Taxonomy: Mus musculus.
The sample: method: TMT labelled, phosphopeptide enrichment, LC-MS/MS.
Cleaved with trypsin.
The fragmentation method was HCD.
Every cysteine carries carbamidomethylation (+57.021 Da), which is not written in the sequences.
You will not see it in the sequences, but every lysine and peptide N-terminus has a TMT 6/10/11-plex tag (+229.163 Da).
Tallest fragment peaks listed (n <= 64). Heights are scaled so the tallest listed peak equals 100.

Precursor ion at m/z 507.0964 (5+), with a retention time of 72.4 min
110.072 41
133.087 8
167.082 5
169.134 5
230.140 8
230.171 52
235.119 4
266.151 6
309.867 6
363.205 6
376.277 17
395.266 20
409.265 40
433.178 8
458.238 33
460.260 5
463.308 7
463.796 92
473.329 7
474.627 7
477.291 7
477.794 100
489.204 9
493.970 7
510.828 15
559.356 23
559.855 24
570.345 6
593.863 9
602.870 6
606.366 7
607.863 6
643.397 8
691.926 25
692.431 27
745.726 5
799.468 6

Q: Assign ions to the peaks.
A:
y1 +K: 376.277
y3 +TE: 606.366
y5++ +GK: 510.828
y6++ +P: 559.356
b2 +TE: 460.260
b3++ +K: 409.265
b4++ +H: 477.794
y7-H3PO4++: 593.863
y8-H3PO4++: 643.397
y9-H3PO4++: 691.926
HP internal: 235.119
immonium H: 110.072
cleaved tag: 230.171
y6++ 13C: 559.855
y9-H3PO4++ 13C: 692.431

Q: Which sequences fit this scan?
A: TEKHPPVS[Phospho]PGKTEK (very high, 99%)